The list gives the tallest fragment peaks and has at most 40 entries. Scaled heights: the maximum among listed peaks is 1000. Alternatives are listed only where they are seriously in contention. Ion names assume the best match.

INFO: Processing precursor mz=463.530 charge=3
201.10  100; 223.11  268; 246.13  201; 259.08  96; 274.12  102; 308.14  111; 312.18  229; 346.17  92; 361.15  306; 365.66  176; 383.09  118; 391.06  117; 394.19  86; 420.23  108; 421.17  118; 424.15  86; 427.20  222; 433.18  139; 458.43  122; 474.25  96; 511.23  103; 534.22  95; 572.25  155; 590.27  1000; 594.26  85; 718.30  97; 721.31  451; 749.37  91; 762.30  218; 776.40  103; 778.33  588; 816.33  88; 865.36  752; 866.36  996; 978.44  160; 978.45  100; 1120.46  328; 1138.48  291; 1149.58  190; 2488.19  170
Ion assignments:
- 223.11: a2
- 246.13: int(C(cam)L-CO)
- 274.12: int(C(cam)L)
- 312.18: y2
- 361.15: y5++
- 427.20: y3
- 433.18: y7++
- 572.25: y4-H2O
- 590.27: y4
- 721.31: y5
- 778.33: y6
- 865.36: y7
- 978.44: y8
- 1120.46: y9-H2O
- 1138.48: y9
Leading candidate: SYC(cam)LSGMYDHR
ID confidence: 99%
Modifications: carbamidomethylation on C3
Calculated mass: 1387.5649 Da
Share of listed intensity explained: 58%
Backbone bonds with an ion: 8 of 10
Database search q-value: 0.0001
From protein: Heterogeneous nuclear ribonucleoprotein F (Hnrnpf, Q9Z2X1)
Protein positions: 265-275
Observed mass: 1387.568 Da

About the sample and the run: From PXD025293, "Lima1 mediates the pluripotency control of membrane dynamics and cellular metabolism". The sample was obtained from Mus musculus. The sample: treatment: proximity-dependent biotinylation of Lima1 interactors; extract: anti-biotin antibody enrichment of biotinylated peptides. The sample was digested using trypsin. Note that the instrument was timsTOF Pro. Charge deconvolution was applied to those fragments whose charge was readable.